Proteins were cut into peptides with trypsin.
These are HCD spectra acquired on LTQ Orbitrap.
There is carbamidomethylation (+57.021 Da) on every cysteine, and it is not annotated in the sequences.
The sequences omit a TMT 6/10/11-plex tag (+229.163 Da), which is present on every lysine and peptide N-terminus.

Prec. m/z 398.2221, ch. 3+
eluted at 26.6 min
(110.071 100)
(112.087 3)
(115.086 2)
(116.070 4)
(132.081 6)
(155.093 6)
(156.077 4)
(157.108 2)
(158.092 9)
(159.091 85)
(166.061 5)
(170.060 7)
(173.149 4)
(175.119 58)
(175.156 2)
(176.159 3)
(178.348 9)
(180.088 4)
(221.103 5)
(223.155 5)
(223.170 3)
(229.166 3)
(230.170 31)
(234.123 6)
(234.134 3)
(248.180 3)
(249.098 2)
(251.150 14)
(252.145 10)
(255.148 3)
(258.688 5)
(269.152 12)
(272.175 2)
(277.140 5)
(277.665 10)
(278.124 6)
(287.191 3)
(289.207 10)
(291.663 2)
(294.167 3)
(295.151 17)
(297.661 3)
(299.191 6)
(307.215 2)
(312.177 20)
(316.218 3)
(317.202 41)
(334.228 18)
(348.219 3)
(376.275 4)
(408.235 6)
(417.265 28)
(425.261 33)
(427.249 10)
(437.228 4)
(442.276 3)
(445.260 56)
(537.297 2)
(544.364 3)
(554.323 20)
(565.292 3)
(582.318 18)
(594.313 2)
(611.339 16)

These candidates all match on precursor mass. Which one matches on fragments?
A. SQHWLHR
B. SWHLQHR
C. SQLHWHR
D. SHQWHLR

Answer: A
Matches among the b and y ions: 8 for A, 3 for B, 4 for C and 6 for D.

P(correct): 99%
Peak identities:
110.071 Imm-H
112.087 Imm-R-NH3
157.108 y1-H2O
158.092 y1-NH3
159.091 Imm-W
175.119 y1
223.155 internal LH-CO
230.170 intact tag
251.150 internal LH
289.207 a1
291.663 b3 2+
294.167 y2-H2O
295.151 y2-NH3
297.661 y4-NH3 2+
312.177 y2
317.202 b1
408.235 y3-NH3
417.265 a2
425.261 y3
427.249 b2-H2O
437.228 internal HWL
445.260 b2
554.323 a3
565.292 b3-NH3
582.318 b3
594.313 y4-NH3
611.339 y4